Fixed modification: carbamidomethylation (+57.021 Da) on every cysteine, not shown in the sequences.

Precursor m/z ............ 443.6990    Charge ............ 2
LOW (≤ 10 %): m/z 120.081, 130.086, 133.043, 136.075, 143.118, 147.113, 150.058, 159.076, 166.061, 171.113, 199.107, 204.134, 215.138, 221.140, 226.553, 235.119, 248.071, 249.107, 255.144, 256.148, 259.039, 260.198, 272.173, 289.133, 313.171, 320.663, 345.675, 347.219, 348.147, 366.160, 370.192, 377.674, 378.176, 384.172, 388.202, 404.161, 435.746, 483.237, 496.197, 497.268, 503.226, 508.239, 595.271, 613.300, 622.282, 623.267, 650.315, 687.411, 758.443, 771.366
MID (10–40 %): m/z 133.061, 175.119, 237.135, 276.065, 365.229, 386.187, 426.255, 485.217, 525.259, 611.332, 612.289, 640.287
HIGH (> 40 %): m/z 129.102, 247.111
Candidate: DCKVHPM
Match probability: 0.99
Mods: only the fixed ones | Formula: C36H59N11O11S2 | Error: -0.3 ppm | Cleavages seen: 6 of 6 | Source protein: UPF0173 metal-dependent hydrolase Ferpe_0911 (Ferpe_0911, H9UBX9) | Organism: Fervidobacterium pennivorans | Specificity: one end was not made by the enzyme
Fragment assignments:
150.058: y1
247.111: y2
384.172: y3
483.237: y4
611.332: y5
771.366: y6
386.187: y6++
276.065: b2
404.161: b3
503.226: b4
640.287: b5
366.160: y3-H2O
377.674: y6-NH3++
485.217: b4-H2O
622.282: b5-H2O
623.267: b5-NH3
248.071: a2
612.289: a5
235.119: internal HP
237.135: internal VH
289.133: internal CK
365.229: internal KVH
388.202: internal CKV
525.259: internal CKVH
133.043: Imm-C(cam)

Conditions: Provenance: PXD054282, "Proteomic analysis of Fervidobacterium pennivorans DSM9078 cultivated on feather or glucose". Derived from Fervidobacterium pennivorans DSM 9078. Sample details: strain: DSM 9078; genome: CP003260. Digestion was done with trypsin. Measured on Orbitrap Exploris 480.